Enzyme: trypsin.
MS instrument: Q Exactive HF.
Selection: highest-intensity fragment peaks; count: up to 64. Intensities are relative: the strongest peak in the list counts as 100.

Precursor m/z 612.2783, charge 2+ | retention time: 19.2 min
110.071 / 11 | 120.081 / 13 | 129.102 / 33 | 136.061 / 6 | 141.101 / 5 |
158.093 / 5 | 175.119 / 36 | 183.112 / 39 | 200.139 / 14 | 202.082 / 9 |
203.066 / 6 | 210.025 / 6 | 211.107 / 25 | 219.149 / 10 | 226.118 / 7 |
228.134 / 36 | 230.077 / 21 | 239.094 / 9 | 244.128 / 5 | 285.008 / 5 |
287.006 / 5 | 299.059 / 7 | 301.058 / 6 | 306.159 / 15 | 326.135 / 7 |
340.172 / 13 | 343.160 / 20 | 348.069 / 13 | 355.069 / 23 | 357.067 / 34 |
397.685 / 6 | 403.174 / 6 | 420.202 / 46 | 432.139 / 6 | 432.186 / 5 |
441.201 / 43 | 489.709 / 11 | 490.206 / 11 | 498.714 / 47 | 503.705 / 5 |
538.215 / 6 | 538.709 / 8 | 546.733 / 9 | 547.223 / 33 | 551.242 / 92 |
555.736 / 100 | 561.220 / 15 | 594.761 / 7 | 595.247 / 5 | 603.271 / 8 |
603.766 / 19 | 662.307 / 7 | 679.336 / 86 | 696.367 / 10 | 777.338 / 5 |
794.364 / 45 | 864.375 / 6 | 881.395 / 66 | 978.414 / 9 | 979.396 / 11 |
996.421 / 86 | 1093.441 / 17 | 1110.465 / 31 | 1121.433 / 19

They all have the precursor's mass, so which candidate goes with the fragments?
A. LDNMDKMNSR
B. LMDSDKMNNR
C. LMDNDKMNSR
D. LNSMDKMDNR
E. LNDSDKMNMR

Candidate E. b and y ions matched to peaks: 6 for A, 3 for B, 3 for C, 6 for D and 16 for E.

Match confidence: 0.99
Peak assignments:
158.093	y1-NH3
175.119	y1
200.139	a2
202.082	internal-ND-CO
203.066	internal-DS
211.107	b2-NH3
228.134	b2
230.077	internal-ND
244.128	internal-DK
306.159	y2
326.135	b3-NH3
340.172	y5++
343.160	b3
397.685	y6++
403.174	y3-NH3
420.202	y3
432.139	internal-NDSD
441.201	y7++
489.709	y8-H2O++
490.206	y8-NH3++
498.714	y8++
546.733	y9-H2O++
547.223	y9-NH3++
551.242	y4
555.736	y9++
603.271	precursor-H2O++
603.766	precursor-NH3++
662.307	y5-NH3
679.336	y5
777.338	y6-NH3
794.364	y6
864.375	y7-NH3
881.395	y7
978.414	y8-H2O
979.396	y8-NH3
996.421	y8
1093.441	y9-NH3
1110.465	y9